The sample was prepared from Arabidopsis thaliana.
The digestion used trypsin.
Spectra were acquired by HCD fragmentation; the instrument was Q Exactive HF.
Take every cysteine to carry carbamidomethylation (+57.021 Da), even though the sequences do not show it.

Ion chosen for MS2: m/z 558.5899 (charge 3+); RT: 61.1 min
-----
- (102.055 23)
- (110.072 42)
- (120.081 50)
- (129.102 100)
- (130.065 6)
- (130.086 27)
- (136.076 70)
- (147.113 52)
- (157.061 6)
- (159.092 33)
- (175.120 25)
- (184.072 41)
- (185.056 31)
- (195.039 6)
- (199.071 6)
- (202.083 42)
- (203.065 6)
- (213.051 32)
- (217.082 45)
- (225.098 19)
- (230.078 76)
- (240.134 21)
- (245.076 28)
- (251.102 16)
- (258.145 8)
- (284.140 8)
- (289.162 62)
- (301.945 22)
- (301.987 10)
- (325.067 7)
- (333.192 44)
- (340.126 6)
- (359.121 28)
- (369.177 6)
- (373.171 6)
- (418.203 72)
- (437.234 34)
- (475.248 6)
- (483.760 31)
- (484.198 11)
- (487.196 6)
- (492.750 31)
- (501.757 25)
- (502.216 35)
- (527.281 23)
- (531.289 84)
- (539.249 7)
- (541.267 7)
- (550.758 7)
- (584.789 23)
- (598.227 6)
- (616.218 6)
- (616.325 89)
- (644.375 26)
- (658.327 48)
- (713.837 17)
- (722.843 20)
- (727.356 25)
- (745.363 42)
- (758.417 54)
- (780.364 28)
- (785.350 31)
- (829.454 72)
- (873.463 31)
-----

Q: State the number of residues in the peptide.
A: 14 residues long.

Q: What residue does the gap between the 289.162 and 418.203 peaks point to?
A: Between the peaks lies a gap of 129.041, matching glutamate (E), for which the residue mass is 129.043.

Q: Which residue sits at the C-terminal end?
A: Arginine, symbol R.

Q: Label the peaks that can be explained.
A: y1+ +R = 175.12, y2+ +N = 289.16, y3+ +E = 418.20, y4+ +L = 531.29, y5+ +I = 644.38, y6+ +N = 758.42, y7+ +A = 829.45, y8++ +H = 483.76, y9++ +S = 527.28, y10++ +D = 584.79, y11++ +F = 658.33, y12++ +E = 722.84, y13++ +D = 780.36, b2+ +ND = 230.08, b3+ +E = 359.12, y8-NH3++ = 475.25, y12-H2O++ = 713.84, b2-NH3+ = 213.05, a2+ = 202.08, int DS-H2O = 185.06, int DS = 203.07, int SH = 225.10, int DSH = 340.13, int FDSH = 487.20, immonium E = 102.06, immonium H = 110.07, immonium F = 120.08

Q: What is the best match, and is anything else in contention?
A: NDEFDSHANILENR
Match probability: 0.99
Runners-up: none close
Likely also present: DEKEPWWK, charge 2, m/z 559.27; its peaks: y1+ = 147.11, b2+ = 245.08, y2+ = 333.19, b3+ = 373.17, b4+ = 502.22, y4+ = 616.33, y5+ = 745.36, b6+ = 785.35, y6+ = 873.46